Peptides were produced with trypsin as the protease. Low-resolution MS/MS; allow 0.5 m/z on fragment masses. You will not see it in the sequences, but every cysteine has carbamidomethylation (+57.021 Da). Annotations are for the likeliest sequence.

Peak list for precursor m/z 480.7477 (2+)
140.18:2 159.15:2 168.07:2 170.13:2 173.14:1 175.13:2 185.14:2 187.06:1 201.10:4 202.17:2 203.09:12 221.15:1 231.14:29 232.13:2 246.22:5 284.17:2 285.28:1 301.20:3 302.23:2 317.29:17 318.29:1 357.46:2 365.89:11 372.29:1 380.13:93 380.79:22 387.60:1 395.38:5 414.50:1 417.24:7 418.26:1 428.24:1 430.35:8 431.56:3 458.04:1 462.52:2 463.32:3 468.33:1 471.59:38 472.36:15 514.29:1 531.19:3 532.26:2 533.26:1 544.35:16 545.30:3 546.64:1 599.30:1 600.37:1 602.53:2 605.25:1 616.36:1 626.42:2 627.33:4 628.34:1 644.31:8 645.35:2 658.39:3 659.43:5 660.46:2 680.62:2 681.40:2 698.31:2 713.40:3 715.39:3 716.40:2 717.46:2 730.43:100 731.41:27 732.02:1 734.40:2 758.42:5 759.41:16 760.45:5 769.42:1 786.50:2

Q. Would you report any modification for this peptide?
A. No, there is none to report.

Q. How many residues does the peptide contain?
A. 8 residues.

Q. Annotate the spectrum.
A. 159.15 imm(W), 175.13 y1, 203.09 a2, 231.14 b2, 246.22 y2, 317.29 y3, 365.89 y6(2+), 417.24 b3, 418.26 b3+i, 430.35 y4, 471.59 p-H2O(2+), 531.19 b4, 544.35 y5, 545.30 y5+i, 627.33 b5-NH3, 628.34 b5-NH3+i, 644.31 b5, 645.35 b5+i, 698.31 b6-NH3, 713.40 y6-NH3, 715.39 b6, 730.43 y6, 731.41 y6+i, 758.42 a7

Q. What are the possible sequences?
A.
* TEWNIAAR 99%

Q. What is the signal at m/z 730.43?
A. The ion y6 accounts for m/z 730.43: the last 6 residues (WNIAAR), charge 1+.

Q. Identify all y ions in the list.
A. y1, y2, y3, y4, y5 and y6.